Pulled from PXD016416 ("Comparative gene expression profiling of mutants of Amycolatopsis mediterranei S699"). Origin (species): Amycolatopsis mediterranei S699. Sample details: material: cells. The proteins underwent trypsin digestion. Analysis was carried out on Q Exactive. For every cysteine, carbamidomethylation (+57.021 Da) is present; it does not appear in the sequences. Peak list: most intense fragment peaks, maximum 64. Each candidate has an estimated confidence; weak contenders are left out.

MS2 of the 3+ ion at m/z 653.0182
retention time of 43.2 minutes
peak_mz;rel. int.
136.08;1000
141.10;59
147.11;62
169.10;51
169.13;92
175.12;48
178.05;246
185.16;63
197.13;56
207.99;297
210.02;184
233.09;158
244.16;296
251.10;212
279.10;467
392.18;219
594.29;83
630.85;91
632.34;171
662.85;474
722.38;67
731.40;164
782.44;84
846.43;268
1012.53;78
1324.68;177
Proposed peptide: YDLIKPPANVDVAM(ox)VAPK
P(correct): 0.99
PTMs: oxidation on M14 | Formula: C89H145N21O26S | Theoretical neutral mass: 1956.0390 Da | Precursor mass error: -3.2 ppm | Bond coverage: 9 of 17 | Protein's organism: Amycolatopsis mediterranei | Order not shown by the fragments: Y1-D2, I4-K5, P6-N9, A13-A16
Fragment annotation:
147.11  y1
244.16  y2
632.34  y6
731.40  y7
846.43  y8
1324.68  y13
662.85  y13++
279.10  b2
392.18  b3
1012.53  b9
782.44  y8-CH4SO
630.85  y13-CH4SO++
251.10  a2
141.10  PA-CO internal
169.10  PA internal
594.29  PPANVD internal
136.08  Imm-Y